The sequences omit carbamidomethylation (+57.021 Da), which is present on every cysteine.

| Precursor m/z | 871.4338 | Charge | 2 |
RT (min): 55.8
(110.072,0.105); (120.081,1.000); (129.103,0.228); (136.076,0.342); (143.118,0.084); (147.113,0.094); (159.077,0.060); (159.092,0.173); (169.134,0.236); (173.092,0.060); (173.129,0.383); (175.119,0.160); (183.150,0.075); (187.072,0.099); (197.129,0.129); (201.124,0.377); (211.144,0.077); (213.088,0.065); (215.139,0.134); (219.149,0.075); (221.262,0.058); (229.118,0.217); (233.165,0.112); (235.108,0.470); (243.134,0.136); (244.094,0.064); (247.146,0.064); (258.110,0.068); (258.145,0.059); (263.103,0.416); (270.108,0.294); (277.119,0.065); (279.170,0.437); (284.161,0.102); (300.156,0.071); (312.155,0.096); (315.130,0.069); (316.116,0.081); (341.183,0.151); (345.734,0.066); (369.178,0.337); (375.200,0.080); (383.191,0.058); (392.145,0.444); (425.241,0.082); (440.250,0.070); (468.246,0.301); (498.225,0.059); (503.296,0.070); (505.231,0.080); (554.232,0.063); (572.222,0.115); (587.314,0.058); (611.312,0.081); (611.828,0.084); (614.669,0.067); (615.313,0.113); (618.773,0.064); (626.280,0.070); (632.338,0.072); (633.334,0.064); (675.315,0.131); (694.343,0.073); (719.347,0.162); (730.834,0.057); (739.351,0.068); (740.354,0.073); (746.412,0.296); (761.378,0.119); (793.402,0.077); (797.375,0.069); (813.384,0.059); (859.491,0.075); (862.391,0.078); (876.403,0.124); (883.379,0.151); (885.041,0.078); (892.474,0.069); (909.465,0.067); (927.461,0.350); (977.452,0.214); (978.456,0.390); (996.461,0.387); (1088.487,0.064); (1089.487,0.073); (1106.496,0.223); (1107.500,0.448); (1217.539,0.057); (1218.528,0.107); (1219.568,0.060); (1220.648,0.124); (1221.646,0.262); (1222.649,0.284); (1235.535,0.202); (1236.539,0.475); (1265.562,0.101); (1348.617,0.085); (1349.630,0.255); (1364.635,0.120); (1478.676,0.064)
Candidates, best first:
  GEADQAPDVIPGDVVFI [firm, 99%]
Formula: C78H120N18O27 | Theoretical neutral mass: 1740.8570 Da | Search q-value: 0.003 | Organism: Saccharomyces cerevisiae | Precursor neutral mass: 1740.853 Da | Termini: one end was not made by the enzyme
Assigned peaks: F immonium at 120.081; y(2) at 279.170; b(10)-H2O at 978.456; b(10) at 996.461; int PGDV at 369.178; int PGDVV at 468.246; y(7) at 746.412; int PGD at 270.108; b(9) at 883.379; b(14) at 1364.635; int PGDVVF at 615.313; b(13) at 1265.562; b(2) at 187.072; int PDV at 312.155; int PDVI at 425.241; int EAD at 316.116; y(8) at 859.491; int ADQ at 315.130; b(3) at 258.110; a(2) at 159.077; int APDV at 383.191

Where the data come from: Biological source: Saccharomyces cerevisiae. Experimental condition: material: affinity-purified protein complexes from cell lysate; medium: YPD rich medium; time: grown to OD600 1.0; extract: anti-FLAG or IgG bead affinity purification, on-bead trypsin digest. Proteolysis was carried out with trypsin. The measurements used Q Exactive HF as the mass spectrometer and HCD for fragmentation.